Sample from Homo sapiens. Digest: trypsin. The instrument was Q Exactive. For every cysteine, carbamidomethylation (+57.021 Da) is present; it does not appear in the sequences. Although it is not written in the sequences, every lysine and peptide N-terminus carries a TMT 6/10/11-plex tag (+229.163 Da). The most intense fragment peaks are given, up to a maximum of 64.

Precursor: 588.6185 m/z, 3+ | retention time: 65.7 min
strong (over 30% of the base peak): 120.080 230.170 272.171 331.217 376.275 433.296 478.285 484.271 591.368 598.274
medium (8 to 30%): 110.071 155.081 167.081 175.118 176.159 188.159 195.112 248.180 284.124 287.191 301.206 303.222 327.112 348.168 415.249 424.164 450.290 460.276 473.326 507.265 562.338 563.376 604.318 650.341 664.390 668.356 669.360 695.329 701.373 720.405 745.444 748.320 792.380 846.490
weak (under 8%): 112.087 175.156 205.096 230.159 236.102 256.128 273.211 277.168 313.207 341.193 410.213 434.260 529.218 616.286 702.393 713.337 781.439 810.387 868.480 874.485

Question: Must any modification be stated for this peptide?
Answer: Yes, record phosphorylation on S11.

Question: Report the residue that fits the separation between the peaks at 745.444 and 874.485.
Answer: It works out to 129.041, which fits glutamate (E) (residue mass 129.043).

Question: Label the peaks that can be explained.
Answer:
* 175.118 = y1
* 272.171 = y2
* 331.217 = b1
* 478.285 = b2
* 591.368 = b3
* 745.444 = b5
* 874.485 = b6
* 341.193 = y3-H3PO4
* 598.274 = y5-H3PO4
* 695.329 = y6-H3PO4
* 348.168 = y6-H3PO4++
* 792.380 = y7-H3PO4
* 460.276 = b2-H2O
* 303.222 = a1
* 450.290 = a2
* 563.376 = a3
* 846.490 = a6
* 155.081 = internal PG
* 195.112 = internal PP
* 284.124 = internal PGE
* 112.087 = imm. R-NH3
* 120.080 = imm. F
* 230.170 = cleaved tag

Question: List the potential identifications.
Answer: TFLPGEPPPCS(ph)PR
Probability: 0.99

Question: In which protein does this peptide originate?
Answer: BAH and coiled-coil domain-containing protein 1 (BAHCC1, Q9P281), residues 1131 to 1143.

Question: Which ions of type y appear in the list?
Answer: y1 and y2.

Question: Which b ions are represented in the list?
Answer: b1, b2, b3, b5 and b6.